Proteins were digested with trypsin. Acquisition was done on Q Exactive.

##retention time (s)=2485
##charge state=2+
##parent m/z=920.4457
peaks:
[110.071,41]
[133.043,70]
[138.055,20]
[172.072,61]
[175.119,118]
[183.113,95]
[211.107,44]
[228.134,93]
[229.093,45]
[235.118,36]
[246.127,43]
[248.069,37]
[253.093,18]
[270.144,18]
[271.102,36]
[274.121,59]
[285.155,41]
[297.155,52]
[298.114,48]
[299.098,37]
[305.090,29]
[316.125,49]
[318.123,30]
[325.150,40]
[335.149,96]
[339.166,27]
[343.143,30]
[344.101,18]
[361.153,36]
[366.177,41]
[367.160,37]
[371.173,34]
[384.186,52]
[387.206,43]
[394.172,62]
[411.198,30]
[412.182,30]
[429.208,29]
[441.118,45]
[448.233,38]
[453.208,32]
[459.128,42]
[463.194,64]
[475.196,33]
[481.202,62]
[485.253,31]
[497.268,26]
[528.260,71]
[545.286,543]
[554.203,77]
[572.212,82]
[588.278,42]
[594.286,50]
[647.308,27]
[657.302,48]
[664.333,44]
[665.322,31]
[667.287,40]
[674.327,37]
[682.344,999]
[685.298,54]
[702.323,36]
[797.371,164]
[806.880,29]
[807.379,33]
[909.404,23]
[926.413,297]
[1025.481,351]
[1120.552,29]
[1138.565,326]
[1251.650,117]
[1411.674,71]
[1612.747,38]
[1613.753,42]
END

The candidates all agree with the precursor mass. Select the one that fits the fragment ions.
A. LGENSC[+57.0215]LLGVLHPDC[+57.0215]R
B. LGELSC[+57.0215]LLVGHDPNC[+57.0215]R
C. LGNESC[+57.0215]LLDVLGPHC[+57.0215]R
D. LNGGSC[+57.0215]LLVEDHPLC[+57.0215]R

Answer: D
Matching the b and y ions to the spectrum gives 3 for A, 2 for B, 3 for C and 17 for D.

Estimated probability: 99%
Annotated peaks: imm H at 110.071 | imm C(cam) at 133.043 | int NG at 172.072 | y1 at 175.119 | b2-NH3 at 211.107 | b2 at 228.134 | int NGG at 229.093 | int HP at 235.118 | int C[+57.0215]L-CO at 246.127 | int SC[+57.0215] at 248.069 | int DH at 253.093 | int C[+57.0215]L at 274.121 | b3 at 285.155 | int GSC[+57.0215] at 305.090 | int NGGS at 316.125 | y2-NH3 at 318.123 | b4-NH3 at 325.150 | y2 at 335.149 | int SC[+57.0215]L-H2O at 343.143 | int SC[+57.0215]L at 361.153 | int PLC[+57.0215] at 371.173 | int C[+57.0215]LL at 387.206 | b5-H2O at 411.198 | b5-NH3 at 412.182 | b5 at 429.208 | y3 at 448.233 | int VEDH at 481.202 | y4-NH3 at 528.260 | y4 at 545.286 | b6-NH3 at 572.212 | y5-NH3 at 665.322 | a7 at 674.327 | y5 at 682.344 | b7-NH3 at 685.298 | b7 at 702.323 | y6 at 797.371 | y14^2 at 806.880 | y14^2 M+1 at 807.379 | y7 at 926.413 | y8 at 1025.481 | y9-H2O at 1120.552 | y9 at 1138.565 | y10 at 1251.650 | y11 at 1411.674 | y14 at 1612.747 | y14 M+1 at 1613.753